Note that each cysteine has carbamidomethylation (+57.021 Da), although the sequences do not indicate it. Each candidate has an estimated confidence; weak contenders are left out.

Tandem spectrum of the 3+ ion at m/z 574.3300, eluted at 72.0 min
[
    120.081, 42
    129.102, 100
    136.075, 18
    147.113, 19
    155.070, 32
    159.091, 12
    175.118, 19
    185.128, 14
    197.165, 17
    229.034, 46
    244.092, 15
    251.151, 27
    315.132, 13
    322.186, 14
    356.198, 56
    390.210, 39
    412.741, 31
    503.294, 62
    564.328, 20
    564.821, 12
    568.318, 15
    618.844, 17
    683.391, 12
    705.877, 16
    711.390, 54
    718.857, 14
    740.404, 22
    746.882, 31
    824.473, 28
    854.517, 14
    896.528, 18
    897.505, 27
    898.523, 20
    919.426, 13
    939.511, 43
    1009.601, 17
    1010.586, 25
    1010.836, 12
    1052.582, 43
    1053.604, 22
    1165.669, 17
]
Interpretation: KLN(+0.98)QALLDLHALGSAR
Confidence: 0.60
Not ruled out: KLNQ(+0.98)ALLDLHALGSAR (0.35)
Organism: Homo sapiens
Observed mass: 1719.968 Da
Fragment annotation for the first candidate: 175.118: y(1), 185.128: AL internal, 244.092: N(+0.98)Q internal, 251.151: LH internal, 315.132: N(+0.98)QA internal, 322.186: LHA internal, 356.198: y(7)++, 390.210: y(4), 412.741: y(8)++, 503.294: y(5), 568.318: precursor-H2O+++, 711.390: y(7), 740.404: y(14)++, 824.473: y(8), 897.505: b(8), 939.511: y(9), 1010.586: b(9), 1052.582: y(10), 1165.669: y(11)

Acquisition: The sample was prepared from Homo sapiens. Recorded for this sample: material: frontal cortex; clinical group: Alzheimer's disease. Proteins were digested with trypsin. The peptide ions were fragmented by HCD; the mass spectrometer was Orbitrap Eclipse.